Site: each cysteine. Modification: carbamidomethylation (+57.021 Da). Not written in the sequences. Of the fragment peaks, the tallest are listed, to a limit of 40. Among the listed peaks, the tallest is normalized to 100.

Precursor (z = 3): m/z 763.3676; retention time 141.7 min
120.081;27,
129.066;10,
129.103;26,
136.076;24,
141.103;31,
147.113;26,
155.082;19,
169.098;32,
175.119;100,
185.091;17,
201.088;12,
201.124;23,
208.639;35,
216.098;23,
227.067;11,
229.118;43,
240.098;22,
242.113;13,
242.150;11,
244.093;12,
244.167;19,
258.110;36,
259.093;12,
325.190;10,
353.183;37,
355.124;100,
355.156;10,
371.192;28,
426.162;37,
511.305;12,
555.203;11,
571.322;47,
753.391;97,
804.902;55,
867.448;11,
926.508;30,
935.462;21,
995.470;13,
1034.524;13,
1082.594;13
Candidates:
1. [Gln->pyro-Glu]-QDQAEEVPGLSRPPDDVPAER (confidence 90%)
Chemical formula: C96H150N28O37
Calculated mass: 2287.0717 Da
Precursor error: +4.1 ppm
Bonds covered: 8 of 20
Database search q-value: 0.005
Species: Felis catus
Order taken from the database: Q1-D2, E6-V7, P8-R12, P13-D16, V17-E20
Labelled peaks: 175.119 y1, 571.322 y5, 995.470 y9, 753.391 y14 2+, 867.448 y16 2+, 227.067 b2, 355.124 b3, 426.162 b4, 555.203 b5

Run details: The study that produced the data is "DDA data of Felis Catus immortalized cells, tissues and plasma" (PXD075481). The sample analysed here came from Felis catus. The sample: material: brain tissue; health: healthy. The proteins had been digested by trypsin. Which instrument and fragmentation? Q Exactive HF and HCD.